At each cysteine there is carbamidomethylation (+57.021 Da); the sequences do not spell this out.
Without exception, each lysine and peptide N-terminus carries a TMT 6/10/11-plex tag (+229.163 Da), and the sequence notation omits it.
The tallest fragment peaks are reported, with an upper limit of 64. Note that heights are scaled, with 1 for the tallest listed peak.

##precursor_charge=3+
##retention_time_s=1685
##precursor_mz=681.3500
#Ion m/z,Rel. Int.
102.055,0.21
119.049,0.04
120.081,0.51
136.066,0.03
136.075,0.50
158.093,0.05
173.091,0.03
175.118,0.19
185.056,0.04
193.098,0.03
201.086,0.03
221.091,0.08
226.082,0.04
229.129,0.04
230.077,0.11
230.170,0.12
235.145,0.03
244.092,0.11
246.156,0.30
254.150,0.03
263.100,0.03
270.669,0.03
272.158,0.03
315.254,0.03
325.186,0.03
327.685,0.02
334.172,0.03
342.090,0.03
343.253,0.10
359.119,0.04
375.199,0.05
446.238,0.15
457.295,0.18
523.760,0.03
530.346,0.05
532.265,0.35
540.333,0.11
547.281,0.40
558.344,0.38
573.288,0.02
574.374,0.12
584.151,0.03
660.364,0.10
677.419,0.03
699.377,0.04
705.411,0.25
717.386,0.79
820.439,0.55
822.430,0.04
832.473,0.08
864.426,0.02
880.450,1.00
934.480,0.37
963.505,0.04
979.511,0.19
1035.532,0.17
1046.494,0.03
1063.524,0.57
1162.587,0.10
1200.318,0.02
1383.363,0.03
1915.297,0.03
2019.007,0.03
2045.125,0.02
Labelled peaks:
| m/z | ion |
|---|---|
| 102.055 | imm(E) |
| 120.081 | imm(F) |
| 136.075 | imm(Y) |
| 158.093 | y(1)-NH3 |
| 173.091 | int. TA |
| 175.118 | y(1) |
| 193.098 | int. YG-CO |
| 201.086 | int. AE |
| 221.091 | int. YG |
| 226.082 | int. NE-H2O |
| 229.129 | y(2)-NH3 |
| 230.077 | int. DN |
| 230.170 | whole tag |
| 244.092 | int. NE |
| 246.156 | y(2) |
| 254.150 | int. GLT-H2O |
| 263.100 | int. FD |
| 272.158 | int. GLT |
| 334.172 | int. YGL |
| 343.253 | b(1) |
| 359.119 | int. DNE |
| 375.199 | y(3) |
| 446.238 | y(4) |
| 457.295 | b(2) |
| 530.346 | a(3) |
| 540.333 | b(3)-H2O |
| 547.281 | y(5) |
| 558.344 | b(3) |
| 660.364 | y(6) |
| 677.419 | a(4) |
| 699.377 | y(7)-H2O |
| 705.411 | b(4) |
| 717.386 | y(7) |
| 820.439 | b(5) |
| 880.450 | y(8) |
| 934.480 | b(6) |
| 979.511 | y(9) |
| 1035.532 | a(7) |
| 1046.494 | b(7)-NH3 |
| 1063.524 | b(7) |
| 1162.587 | b(8) |
Plausible peptides:
1. LNTFDNEVYGLTAEAR 99%
PTMs: only the fixed ones
Chemical formula: C87[13C]4H141N22[15N]O30
Error: -1.8 ppm
Intensity explained: 88%
Bond coverage: 15 of 15
Taxon: Qipengyuania flava
Precursor neutral mass: 2041.028 Da
Order taken from the database: none

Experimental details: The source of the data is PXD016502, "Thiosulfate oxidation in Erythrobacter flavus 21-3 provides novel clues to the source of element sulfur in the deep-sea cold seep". In terms of species, the sample is from Qipengyuania flava. The study asks how the cold-seep bacterium Erythrobacter flavus 21-3, which lacks the Sox complex, oxidises thiosulfate and makes zero-valent sulfur. TMT proteomics compared cells grown in 2216E medium with or without 40 mM thiosulfate, harvested at 18 h and 36 h, in three biological replicates. Candidate genes were then tested with knockout mutants. The sample: strain: 21-3; genome: CP032228; material: cells; genotype: wild type; medium: 2216E marine broth in artificial seawater. Proteins were digested with trypsin. Acquisition details: instrument Q Exactive Plus, fragmentation HCD.